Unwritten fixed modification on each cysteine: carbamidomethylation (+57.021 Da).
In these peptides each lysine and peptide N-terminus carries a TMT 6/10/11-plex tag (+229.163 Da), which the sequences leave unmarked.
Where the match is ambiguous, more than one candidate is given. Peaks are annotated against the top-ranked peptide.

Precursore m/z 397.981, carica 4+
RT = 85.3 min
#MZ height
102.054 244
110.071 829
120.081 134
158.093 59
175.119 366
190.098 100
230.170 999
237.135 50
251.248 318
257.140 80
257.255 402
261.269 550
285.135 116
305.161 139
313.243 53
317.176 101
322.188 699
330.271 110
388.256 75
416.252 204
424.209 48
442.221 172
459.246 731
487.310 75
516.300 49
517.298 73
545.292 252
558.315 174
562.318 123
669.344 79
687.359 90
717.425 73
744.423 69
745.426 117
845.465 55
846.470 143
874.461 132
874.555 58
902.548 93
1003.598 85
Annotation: {"y1": 175.119, "y2": 322.188, "y3": 459.246, "y4": 558.315, "y5": 687.359, "b1": 416.252, "b2": 545.292, "b3": 902.548, "b4++": 516.300, "y1-NH3": 158.093, "y2-NH3": 305.161, "y3-NH3": 442.221, "y5-H2O": 669.344, "a1": 388.256, "a2": 517.298, "a3": 874.555, "int(VH)": 237.135, "int(HF-CO)": 257.140, "int(HF)": 285.135, "int(EK)": 487.310, "immonium E": 102.054, "immonium H": 110.071, "immonium F": 120.081, "whole tag": 230.170}
Top hit: WEKEVHFR (confidence 99%)
Chemical formula: C69[13C]8H115N17[15N]2O17
Calculated monoisotopic mass: 1587.8927 Da
Matched intensity: 70%
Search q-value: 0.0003
Protein match: IF rod domain-containing protein (MGAL_10B045472, A0A8B6FYZ0)
Residues: 254-261
Protein's organism: Mytilus galloprovincialis

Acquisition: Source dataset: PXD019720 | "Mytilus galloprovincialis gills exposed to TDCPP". Sample source (organism): Mytilus galloprovincialis. Experimental condition: run type: fraction series; material: gills; mixed conditions: control, solvent control (acetone) and TDCPP 10 µg/L at 7 and 28 days; extract: high pH reversed-phase peptide fraction; fraction: fraction 6. Digestion was done with trypsin. MS/MS acquired on LTQ Orbitrap Elite.